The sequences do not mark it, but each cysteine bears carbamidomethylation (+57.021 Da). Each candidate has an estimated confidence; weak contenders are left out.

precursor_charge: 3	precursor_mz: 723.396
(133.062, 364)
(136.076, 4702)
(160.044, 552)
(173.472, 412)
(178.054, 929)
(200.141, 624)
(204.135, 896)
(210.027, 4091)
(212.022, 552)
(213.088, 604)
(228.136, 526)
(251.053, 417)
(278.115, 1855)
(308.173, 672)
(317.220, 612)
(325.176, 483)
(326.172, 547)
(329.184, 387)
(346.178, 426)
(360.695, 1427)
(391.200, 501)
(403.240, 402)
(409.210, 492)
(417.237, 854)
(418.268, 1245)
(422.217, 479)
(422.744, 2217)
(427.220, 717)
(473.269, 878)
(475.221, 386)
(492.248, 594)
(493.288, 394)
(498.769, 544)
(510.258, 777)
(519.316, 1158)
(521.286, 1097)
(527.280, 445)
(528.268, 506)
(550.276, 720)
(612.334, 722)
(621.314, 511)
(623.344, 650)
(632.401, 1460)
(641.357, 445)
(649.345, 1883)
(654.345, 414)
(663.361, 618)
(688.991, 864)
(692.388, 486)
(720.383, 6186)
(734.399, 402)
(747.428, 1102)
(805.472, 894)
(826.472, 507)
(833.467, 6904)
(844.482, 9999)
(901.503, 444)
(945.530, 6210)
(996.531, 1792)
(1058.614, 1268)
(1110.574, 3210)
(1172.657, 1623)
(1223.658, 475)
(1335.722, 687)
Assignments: 204.135 = y2 +GK; 317.220 = y3 +L; 418.268 = y4 +T; 519.316 = y5 +T; 632.401 = y6 +L; 747.428 = y7 +D; 844.482 = y8 +P; 422.744 = y8(2+); 945.530 = y9 +T; 473.269 = y9(2+); 1058.614 = y10 +I; 1172.657 = y11 +N; 1335.722 = y12 +Y; 308.173 = b3 +VAH; 422.217 = b5 +GG; 521.286 = b6 +V; 649.345 = b7 +Q; 325.176 = b7(2+); 720.383 = b8 +A; 360.695 = b8(2+); 833.467 = b9 +L; 417.237 = b9(2+); 996.531 = b10 +Y; 498.769 = b10(2+); 1110.574 = b11 +N; 1223.658 = b12 +I; 612.334 = b12(2+); 826.472 = y8-H2O; 654.345 = b13-NH3(2+); 493.288 = a6; 692.388 = a8; 805.472 = a9; 200.141 = internal VQ-CO; 213.088 = internal PD; 228.136 = internal VQ; 278.115 = internal YN; 326.172 = internal PDL; 329.184 = internal NIT; 391.200 = internal LYN; 427.220 = internal ITPD; 492.248 = internal YNIT; 528.268 = internal PDLTT; 641.357 = internal PDLTTL; 136.076 = Imm-Y
Suggested sequence: VAHGGVQALYNITPDLTTLGK
Assignment confidence: 99%
Elemental formula: C97H158N26O30
Monoisotopic mass: 2167.1637 Da
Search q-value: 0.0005
Precursor neutral mass: 2167.166 Da

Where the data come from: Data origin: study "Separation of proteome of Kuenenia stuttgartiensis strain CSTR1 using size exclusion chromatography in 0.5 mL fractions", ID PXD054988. Derived from Candidatus Kuenenia stuttgartensis. Cell extract of the anammox bacterium Kuenenia stuttgartiensis strain CSTR1 was separated by size exclusion chromatography into 0.5 mL fractions. Each fraction and the crude extract were analysed by shotgun proteomics to map protein elution profiles. Sample conditions: run type: fraction series; strain: CSTR1; material: cell extract; extract: size exclusion fraction F17 (0.5 mL); fraction: F17. Protein cleavage by trypsin. Acquisition details: instrument Orbitrap Fusion, fragmentation HCD.